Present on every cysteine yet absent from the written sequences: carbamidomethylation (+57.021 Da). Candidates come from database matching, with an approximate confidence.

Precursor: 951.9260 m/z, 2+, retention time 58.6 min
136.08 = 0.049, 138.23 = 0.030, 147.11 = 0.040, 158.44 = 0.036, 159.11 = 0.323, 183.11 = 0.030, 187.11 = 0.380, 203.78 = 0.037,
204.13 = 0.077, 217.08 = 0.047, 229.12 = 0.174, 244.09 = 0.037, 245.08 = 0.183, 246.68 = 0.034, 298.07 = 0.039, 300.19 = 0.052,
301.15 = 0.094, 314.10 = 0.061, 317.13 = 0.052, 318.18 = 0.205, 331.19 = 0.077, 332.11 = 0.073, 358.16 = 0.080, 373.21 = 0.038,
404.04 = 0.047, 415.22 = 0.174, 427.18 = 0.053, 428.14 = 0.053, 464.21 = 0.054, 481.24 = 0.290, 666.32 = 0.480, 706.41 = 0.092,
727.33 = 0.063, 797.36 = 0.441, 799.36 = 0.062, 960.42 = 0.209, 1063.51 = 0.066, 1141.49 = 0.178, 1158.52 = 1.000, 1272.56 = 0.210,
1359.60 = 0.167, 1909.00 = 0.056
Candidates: {"SVIDESNPTYMGQYNGK": "99%"}
Mods: none
Calculated mass: 1901.8465 Da
Error: -4.8 ppm
Explained intensity: 87%
Cleavages seen: 13 of 16
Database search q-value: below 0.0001
Protein match: Transaminated amino acid decarboxylase (ARO10, Q06408)
Protein positions: 293-309
Organism: Saccharomyces cerevisiae
Precursor neutral mass: 1901.837 Da
Peaks accounted for: y10 at 1158.52, y6 at 666.32, y7 at 797.36, b2 at 187.11, a2 at 159.11, y4 at 481.24, y11 at 1272.56, y8 at 960.42, y3 at 318.18, internal DE at 245.08, y10-17 at 1141.49, b4 at 415.22, internal ID at 229.12, y12 at 1359.60, y3-17 at 301.15, internal IDE at 358.16, y2 at 204.13, internal DES at 332.11, b7-18 at 727.33, internal DES-18 at 314.10, y4-17 at 464.21, internal MGQ at 317.13, b3 at 300.19, imm(Y) at 136.08, internal ES at 217.08, y1 at 147.11

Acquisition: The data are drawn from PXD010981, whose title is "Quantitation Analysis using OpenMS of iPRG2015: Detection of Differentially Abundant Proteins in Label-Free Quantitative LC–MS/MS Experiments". The sample originates from Saccharomyces cerevisiae. Recorded for this sample: strain: S288c (ATCC 204508); material: tryptic digest of whole cells with spiked-in protein digests; spike-in mixture: sample 1. Proteolytic enzyme: trypsin. Setup: Q Exactive, HCD.